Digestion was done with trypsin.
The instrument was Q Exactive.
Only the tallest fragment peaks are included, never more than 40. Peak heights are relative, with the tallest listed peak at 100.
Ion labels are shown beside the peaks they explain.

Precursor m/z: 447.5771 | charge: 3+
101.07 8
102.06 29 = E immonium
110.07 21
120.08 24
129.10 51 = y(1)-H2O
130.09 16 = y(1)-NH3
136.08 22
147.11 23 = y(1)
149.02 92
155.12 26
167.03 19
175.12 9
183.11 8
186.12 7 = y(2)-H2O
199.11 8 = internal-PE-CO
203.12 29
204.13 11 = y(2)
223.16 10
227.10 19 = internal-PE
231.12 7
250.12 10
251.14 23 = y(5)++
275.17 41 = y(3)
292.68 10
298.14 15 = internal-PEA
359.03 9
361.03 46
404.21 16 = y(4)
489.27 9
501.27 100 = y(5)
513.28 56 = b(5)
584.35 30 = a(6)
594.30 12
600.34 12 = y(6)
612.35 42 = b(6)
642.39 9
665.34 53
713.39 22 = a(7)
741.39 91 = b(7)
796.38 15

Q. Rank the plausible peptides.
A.
1. LRDAGVEVPEAGK (prob. 99%)

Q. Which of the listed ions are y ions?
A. y1, y2, y3, y4, y5 and y6.

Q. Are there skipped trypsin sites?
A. The peptide has 1, after R2.

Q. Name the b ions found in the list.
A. b5, b6 and b7.